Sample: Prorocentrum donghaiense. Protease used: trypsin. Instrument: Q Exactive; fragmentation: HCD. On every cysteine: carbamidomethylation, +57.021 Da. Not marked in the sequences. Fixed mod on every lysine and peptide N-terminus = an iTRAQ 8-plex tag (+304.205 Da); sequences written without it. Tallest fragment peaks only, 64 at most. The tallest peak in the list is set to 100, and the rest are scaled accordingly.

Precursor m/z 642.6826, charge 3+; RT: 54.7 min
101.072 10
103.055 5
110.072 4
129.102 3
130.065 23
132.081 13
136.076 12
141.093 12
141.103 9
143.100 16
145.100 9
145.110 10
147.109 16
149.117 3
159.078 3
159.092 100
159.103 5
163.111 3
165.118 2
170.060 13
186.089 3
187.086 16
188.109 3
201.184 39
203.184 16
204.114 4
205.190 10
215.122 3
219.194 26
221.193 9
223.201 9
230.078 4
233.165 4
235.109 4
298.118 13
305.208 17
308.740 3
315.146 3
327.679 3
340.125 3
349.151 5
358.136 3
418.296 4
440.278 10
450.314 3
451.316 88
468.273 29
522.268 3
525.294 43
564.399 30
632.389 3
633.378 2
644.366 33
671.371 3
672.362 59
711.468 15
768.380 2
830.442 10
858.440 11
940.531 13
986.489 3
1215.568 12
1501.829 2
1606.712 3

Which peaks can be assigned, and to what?
451.316 y1, 564.399 y2, 711.468 y3, 940.531 y6, 468.273 b1, 525.294 b2, 672.362 b3, 858.440 b4, 986.489 b5, 1215.568 b8, 440.278 a1, 644.366 a3, 830.442 a4, 230.078 GGD internal, 315.146 WQ internal, 358.136 QGGD internal, 101.072 imm Q, 136.076 imm Y, 159.092 imm W, 305.208 intact tag

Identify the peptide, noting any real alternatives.
YGFWQGGDFIK [confident, 99%]

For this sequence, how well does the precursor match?
The calculated m/z equals 642.6838; accordingly, the error equals -1.9 ppm.

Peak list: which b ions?
b1, b2, b3, b4, b5 and b8.